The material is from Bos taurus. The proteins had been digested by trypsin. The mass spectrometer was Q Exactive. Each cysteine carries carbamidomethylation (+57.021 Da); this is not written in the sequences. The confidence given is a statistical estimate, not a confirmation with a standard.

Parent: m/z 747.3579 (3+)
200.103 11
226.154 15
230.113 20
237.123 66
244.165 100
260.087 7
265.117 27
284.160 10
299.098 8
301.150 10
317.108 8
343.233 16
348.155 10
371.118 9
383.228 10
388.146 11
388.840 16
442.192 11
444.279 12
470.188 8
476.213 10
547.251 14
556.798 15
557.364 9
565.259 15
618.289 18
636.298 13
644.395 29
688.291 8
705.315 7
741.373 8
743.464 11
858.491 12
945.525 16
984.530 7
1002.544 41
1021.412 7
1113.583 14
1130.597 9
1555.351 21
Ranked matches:
- TYTQAASNDSAQGSDVSLTVPK (99%)
Modifications: none | Elemental formula: C93H150N26O38 | Cleavages seen: 13 of 21 | Order taken from the database: T1-Y2, T3-A5, S7-A11, P21-K22
Peak assignments:
ion	m/z
y2	244.165
y3	343.233
y4	444.279
y5	557.364
y6	644.395
y7	743.464
y8	858.491
y9	945.525
y10	1002.544
y11	1130.597
b2	265.117
b5	565.259
b6	636.298
y2-H2O	226.154
y10-H2O	984.530
y11-NH3	1113.583
y11-H2O(2+)	556.798
b3-H2O	348.155
b4-H2O	476.213
b5-H2O	547.251
b6-H2O	618.289
b7-H2O	705.315
b10-H2O	1021.412
a2	237.123
QA internal	200.103
TQ internal	230.113
GSD internal	260.087
SND-H2O internal	299.098
TQA internal	301.150
SND internal	317.108
ASND internal	388.146